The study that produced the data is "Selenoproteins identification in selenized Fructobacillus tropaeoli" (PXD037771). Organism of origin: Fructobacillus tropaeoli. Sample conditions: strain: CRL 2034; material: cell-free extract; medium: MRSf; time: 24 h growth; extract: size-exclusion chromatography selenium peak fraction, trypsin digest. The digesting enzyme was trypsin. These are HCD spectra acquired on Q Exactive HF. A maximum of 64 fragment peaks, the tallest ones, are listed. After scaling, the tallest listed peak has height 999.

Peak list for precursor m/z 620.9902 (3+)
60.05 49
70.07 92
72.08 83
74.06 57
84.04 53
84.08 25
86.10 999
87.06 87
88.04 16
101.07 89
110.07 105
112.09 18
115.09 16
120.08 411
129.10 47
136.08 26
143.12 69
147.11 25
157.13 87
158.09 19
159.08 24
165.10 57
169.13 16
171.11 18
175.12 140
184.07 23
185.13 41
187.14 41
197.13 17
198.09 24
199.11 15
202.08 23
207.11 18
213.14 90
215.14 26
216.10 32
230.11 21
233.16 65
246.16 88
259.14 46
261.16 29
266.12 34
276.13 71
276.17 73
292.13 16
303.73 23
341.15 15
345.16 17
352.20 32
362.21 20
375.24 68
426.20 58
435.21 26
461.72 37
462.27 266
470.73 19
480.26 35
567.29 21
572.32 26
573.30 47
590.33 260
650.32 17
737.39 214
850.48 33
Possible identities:
- LTHQSTNSAALFQSVTR: firm, 99%
PTMs: none; Monoisotopic mass: 1859.9490 Da; Intensity explained: 85%; Bonds covered: 13 of 16; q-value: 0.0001; Organism: Fructobacillus tropaeoli; Precursor neutral mass: 1859.949 Da; Order not fixed by the main ion series: L1-T2, T6-S8
Interpreted peaks:
86.10	imm L/I
120.08	imm F
462.27	y_4+
590.33	y_5+
737.39	y_6+
175.12	y_1+
110.07	imm H
101.07	imm Q
157.13	internal-AL-CO
87.06	imm N
72.08	imm V
276.17	y_2+
276.13	internal-FQ
375.24	y_3+
233.16	internal-LF-CO
426.20	b_8-H2O++
74.06	imm T
84.04	imm Q-NH3
60.05	imm S
573.30	y_5-NH3+
259.14	y_2-NH3+
185.13	internal-AL
187.14	a_2+
461.72	b_9-H2O++
480.26	b_4+
266.12	internal-HQ
850.48	y_7+
352.20	b_3+
216.10	internal-QS
261.16	internal-LF
572.32	y_5-H2O+
435.21	b_8++
215.14	b_2+
198.09	internal-QS-H2O
159.08	internal-SA
202.08	internal-NS
184.07	internal-NS-H2O
230.11	internal-SAA
567.29	b_5+
158.09	y_1-NH3+
470.73	b_9++
112.09	imm R-NH3
650.32	b_6-H2O+
197.13	b_2-H2O+